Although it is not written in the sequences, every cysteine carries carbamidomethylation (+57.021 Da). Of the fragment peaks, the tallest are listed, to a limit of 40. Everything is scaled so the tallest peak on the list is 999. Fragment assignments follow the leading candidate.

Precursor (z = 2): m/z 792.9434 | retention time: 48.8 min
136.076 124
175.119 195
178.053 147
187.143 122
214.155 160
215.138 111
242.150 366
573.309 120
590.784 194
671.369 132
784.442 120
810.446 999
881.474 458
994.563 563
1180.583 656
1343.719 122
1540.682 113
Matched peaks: 175.119 = y1+ | 810.446 = y7+ | 881.474 = y8+ | 994.563 = y9+ | 1343.719 = y12+ | 242.150 = b2+ | 573.309 = b5-H2O+ | 214.155 = a2+ | 784.442 = precursor-NH3++ | 136.076 = imm. Y
Suggested sequence: QLYSVLAPVPNLDR
Probability: 90%
Modifications: none
Error: +3.2 ppm
Intensity explained: 69%
Cleavages seen: 5 of 13
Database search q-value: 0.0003
From protein: Phytoene dehydrogenase-related protein (RAM_20765, A0A9R0NXU2)
Position in protein: 370-383
Organism: Amycolatopsis mediterranei
Observed mass: 1583.872 Da

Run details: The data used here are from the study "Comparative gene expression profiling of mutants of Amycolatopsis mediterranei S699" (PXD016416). The sample was sourced from Amycolatopsis mediterranei S699. The sample: material: cells. Enzyme used for proteolysis: trypsin. The experiment used Q Exactive as its mass spectrometer.